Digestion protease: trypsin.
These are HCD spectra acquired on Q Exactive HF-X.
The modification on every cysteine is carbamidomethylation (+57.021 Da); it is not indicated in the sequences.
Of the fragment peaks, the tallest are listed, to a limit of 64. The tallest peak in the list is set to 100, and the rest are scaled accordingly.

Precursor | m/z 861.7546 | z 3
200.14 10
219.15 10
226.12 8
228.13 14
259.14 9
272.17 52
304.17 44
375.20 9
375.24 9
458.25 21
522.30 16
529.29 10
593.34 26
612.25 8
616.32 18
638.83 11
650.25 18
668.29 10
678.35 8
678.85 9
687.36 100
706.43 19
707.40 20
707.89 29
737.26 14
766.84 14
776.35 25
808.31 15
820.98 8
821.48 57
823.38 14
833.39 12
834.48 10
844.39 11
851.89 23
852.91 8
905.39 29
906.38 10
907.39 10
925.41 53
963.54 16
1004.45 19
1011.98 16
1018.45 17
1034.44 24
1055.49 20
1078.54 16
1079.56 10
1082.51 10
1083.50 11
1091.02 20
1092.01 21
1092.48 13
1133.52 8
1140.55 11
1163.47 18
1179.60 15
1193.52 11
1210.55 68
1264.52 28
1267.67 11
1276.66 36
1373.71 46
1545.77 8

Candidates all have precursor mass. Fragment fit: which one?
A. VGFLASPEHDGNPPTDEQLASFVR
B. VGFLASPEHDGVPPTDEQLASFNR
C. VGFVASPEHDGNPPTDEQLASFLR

Option C. Matching b and y ions: 3 for A, 3 for B and 17 for C.

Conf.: 0.99
Labelled peaks: b3 at 304.17, internal GFVA at 375.20, y4 at 522.30, y5 at 593.34, y11^2 at 638.83, internal PEHDGN at 650.25, y12-18^2 at 678.35, y12-17^2 at 678.85, y12^2 at 687.36, y6 at 706.43, y7 at 834.48, y8 at 963.54, y18^2 at 1011.98, y19^2 at 1055.49, y9 at 1078.54, y20-17^2 at 1082.51, y20^2 at 1091.02, y21^2 at 1140.55, y10 at 1179.60, b12-17 at 1193.52, b12 at 1210.55, y11 at 1276.66, y12 at 1373.71
Likely co-fragmented peptide: NLIHGSDGGESAQHEIGM(ox)WFTEEECSAWPR, charge 4, m/z 862.38; its peaks: b2 at 228.13, y2 at 272.17, y3 at 458.25, y4 at 529.29, y5 at 616.32, y6 at 776.35, y7 at 905.39, y8 at 1034.44, y9 at 1163.47, y10 at 1264.52